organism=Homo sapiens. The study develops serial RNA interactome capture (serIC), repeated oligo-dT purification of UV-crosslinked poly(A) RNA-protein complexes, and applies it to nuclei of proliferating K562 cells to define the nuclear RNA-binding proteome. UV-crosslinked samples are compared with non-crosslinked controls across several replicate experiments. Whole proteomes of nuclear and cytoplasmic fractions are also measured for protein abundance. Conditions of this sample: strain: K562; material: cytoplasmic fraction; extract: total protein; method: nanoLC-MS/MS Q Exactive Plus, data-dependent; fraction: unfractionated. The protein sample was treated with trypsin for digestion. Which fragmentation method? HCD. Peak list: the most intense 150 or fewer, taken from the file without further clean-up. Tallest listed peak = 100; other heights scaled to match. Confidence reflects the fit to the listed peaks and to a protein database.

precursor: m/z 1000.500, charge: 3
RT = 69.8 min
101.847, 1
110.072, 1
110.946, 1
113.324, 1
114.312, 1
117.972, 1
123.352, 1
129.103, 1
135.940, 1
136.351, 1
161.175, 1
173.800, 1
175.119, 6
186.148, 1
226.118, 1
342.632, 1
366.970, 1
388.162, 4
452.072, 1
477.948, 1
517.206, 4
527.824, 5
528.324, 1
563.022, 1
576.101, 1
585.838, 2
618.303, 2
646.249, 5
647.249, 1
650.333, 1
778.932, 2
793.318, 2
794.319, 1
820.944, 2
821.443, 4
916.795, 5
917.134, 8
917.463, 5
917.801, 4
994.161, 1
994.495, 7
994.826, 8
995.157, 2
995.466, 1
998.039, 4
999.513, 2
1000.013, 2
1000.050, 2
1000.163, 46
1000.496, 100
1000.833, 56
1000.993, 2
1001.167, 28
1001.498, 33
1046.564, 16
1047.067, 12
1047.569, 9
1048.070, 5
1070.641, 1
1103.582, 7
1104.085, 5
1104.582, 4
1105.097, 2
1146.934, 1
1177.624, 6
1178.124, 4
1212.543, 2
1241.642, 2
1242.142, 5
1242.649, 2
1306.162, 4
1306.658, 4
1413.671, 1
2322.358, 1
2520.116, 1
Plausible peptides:
1. SYHEEFNPPKEPMKDDITGEPLIRR as its M+1 isotope [90%]
Mods: none
Theoretical neutral mass: 2997.4655 Da
Matched intensity: 82%
Bond coverage: 10 of 24
Source protein: Adenylate kinase 2, mitochondrial (AK2, P54819)
Residues: 151-175
Annotated peaks: 175.119 is y1, 527.824 is y9++, 820.944 is y14++, 998.039 is y17++, 1046.564 is y18++, 1103.582 is y19++, 1241.642 is y21++, 1306.162 is y22++, 916.795 is y23+++, 388.162 is b3, 517.206 is b4, 646.249 is b5, 793.318 is b6, 1212.543 is b10-NH3, 994.161 is precursor-H2O+++, 994.495 is precursor-NH3+++, 1000.163 is precursor+++, 110.072 is Imm-H, 528.324 is y9++ isotope, 647.249 is b5 isotope, 794.319 is b6 isotope, 821.443 is y14++ isotope, 917.134 is y23+++ isotope, 917.463 is y23+++ 2nd isotope, 917.801 is y23+++ 3rd isotope, 994.826 is precursor-NH3+++ isotope, 995.157 is precursor-NH3+++ 2nd isotope, 1000.496 is precursor+++ isotope, 1000.833 is precursor+++ 2nd isotope, 1001.167 is precursor+++ 3rd isotope, 1047.067 is y18++ isotope, 1047.569 is y18++ 2nd isotope, 1048.070 is y18++ 3rd isotope, 1104.085 is y19++ isotope, 1104.582 is y19++ 2nd isotope, 1242.142 is y21++ isotope, 1242.649 is y21++ 2nd isotope, 1306.658 is y22++ isotope